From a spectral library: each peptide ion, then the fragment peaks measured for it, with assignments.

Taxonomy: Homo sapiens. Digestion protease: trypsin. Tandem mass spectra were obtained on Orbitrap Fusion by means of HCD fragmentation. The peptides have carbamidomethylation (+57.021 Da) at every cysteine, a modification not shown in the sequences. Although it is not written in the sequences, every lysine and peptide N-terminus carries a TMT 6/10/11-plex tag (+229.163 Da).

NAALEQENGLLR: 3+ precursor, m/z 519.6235
486.285 ... 100 <b3>, 230.169 ... 69 <intact tag>, 175.118 ... 58 <y1>, 415.249 ... 55 <b2>, 599.371 ... 44 <b4>
226.271 ... 40, 572.351 ... 36 <y5>, 173.128 ... 36, 136.076 ... 33, 458.301 ... 33 <y4>
480.312 ... 31, 701.398 ... 27 <y6>, 248.180 ... 25, 571.366 ... 21, 158.092 ... 19 <y1-NH3>
728.411 ... 19 <b5>, 120.081 ... 17, 288.202 ... 17 <y2>, 749.402 ... 17, 829.453 ... 17 <y7>
343.254 ... 16, 604.321 ... 16, 344.212 ... 16 <b1>, 803.401 ... 15, 588.318 ... 15
376.276 ... 15, 812.430 ... 14 <y7-NH3>, 592.814 ... 13, 373.238 ... 12, 457.787 ... 12
628.332 ... 11, 521.290 ... 11, 240.098 ... 11, 356.212 ... 10, 271.175 ... 9 <y2-NH3>
498.751 ... 9, 589.266 ... 9, 614.332 ... 9, 360.199 ... 9, 315.258 ... 9
173.147 ... 9, 555.324 ... 9 <y5-NH3>, 935.493 ... 9, 702.382 ... 9, 331.211 ... 8
486.795 ... 8, 958.489 ... 8 <y8>, 330.234 ... 8, 171.113 ... 8 <internal GL>, 456.247 ... 7
741.395 ... 7, 488.281 ... 7, 444.296 ... 7, 687.378 ... 7, 387.254 ... 7 <a2>
156.075 ... 7, 211.145 ... 7, 200.102 ... 7, 923.471 ... 7, 290.148 ... 7
660.367 ... 6, 684.375 ... 6 <y6-NH3>, 480.234 ... 6, 174.055 ... 6
Conf.: high

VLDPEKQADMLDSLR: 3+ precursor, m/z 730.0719
557.348 ... 100 <b3>, 230.169 ... 93 <intact tag>, 816.433 ... 82 <y12++>, 375.234 ... 56 <y3>, 175.118 ... 50 <y1>
734.385 ... 34 <y6>, 727.913 ... 33 <b9++>, 329.238 ... 32 <b1>, 301.242 ... 23 <a1>, 1474.735 ... 22
232.140 ... 21, 898.478 ... 18 <b12-H2O++>, 1016.037 ... 18, 907.492 ... 16 <b12++>, 442.319 ... 15 <b2>
1257.622 ... 14, 376.274 ... 13, 120.081 ... 13, 136.075 ... 12, 616.370 ... 12
248.180 ... 11, 692.305 ... 11, 703.382 ... 11 <y10++>, 158.093 ... 11 <y1-NH3>, 691.307 ... 10
226.282 ... 10, 902.433 ... 9 <y8-H2O>, 690.304 ... 8, 615.348 ... 8, 783.438 ... 8 <b5>
901.448 ... 8, 1015.532 ... 8, 701.445 ... 8, 572.281 ... 8, 920.452 ... 8 <y8>
173.149 ... 7, 1048.508 ... 7 <y9>, 1457.715 ... 7, 634.882 ... 7 <b7++>, 793.429 ... 7 <b10++>
930.481 ... 7 <y14++>, 183.148 ... 7, 176.159 ... 7, 173.128 ... 7 <internal SL-CO>, 347.167 ... 7
188.159 ... 7, 800.412 ... 6, 1473.723 ... 6, 570.851 ... 6 <b6++>, 1301.725 ... 6
201.122 ... 6 <internal SL>, 243.132 ... 6, 271.174 ... 6 <y2-NH3>, 849.422 ... 6 <y7>, 556.348 ... 5
874.448 ... 5, 1031.517 ... 5, 672.379 ... 5, 197.128 ... 5, 670.401 ... 5 <b8++>
175.156 ... 5, 489.359 ... 5, 230.140 ... 4, 807.426 ... 4 <y12-H2O++>
Conf.: high